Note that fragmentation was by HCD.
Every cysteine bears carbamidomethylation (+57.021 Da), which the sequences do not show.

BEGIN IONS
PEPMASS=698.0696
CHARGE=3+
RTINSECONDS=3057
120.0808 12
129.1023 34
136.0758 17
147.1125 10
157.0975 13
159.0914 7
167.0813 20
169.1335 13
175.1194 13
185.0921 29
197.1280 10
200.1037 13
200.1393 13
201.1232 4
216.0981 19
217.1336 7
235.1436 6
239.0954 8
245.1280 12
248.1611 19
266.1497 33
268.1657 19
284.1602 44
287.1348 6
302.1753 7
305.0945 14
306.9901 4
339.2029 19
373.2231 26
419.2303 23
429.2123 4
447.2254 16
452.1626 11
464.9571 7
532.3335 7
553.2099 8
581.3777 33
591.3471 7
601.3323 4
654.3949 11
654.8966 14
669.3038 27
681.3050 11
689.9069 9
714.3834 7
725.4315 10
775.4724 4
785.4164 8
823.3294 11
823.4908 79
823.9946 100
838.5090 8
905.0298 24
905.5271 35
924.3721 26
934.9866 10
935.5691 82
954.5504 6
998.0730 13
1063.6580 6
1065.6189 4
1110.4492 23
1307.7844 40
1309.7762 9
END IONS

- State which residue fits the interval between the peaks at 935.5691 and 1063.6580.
  A gap of 128.0889 fits lysine (K), residue mass 128.0950.

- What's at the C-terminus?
  Residue: arginine (R).

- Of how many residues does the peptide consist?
  It contains 20 residues.

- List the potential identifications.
  PSVYPVAAPFKPSAVPLPVR (firm, 99%)

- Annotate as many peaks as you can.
  120.0808,immonium F
136.0758,immonium Y
157.0975,a2
167.0813,b2-H2O
169.1335,internal-PV-CO
175.1194,y1
185.0921,b2
197.1280,internal-PV
217.1336,internal-PF-CO
245.1280,internal-PF
266.1497,b3-H2O
268.1657,internal-PVA
284.1602,b3
339.2029,internal-PVAA
373.2231,internal-PFK
419.2303,a4
429.2123,b4-H2O
447.2254,b4
532.3335,y10^2
581.3777,y5
654.3949,y12^2
654.8966,y12^2 isotope
689.9069,y13^2
714.3834,b7
725.4315,y14^2
785.4164,b8
823.4908,y16^2
823.9946,y16^2 isotope
838.5090,y8
905.0298,y17^2
905.5271,y17^2 isotope
935.5691,y9
954.5504,y18^2
998.0730,y19^2
1063.6580,y10
1307.7844,y12

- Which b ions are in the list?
  b2, b3, b4, b7 and b8.

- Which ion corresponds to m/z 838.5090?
  m/z 838.5090 is y8: the last 8 residues (SAVPLPVR), charge 1+.

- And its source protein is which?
  Small ribosomal subunit protein mS35 (MRPS35, P82673), residues 67 to 86.

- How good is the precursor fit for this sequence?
  The theoretical m/z is 698.0700, which gives an error of -0.5 ppm.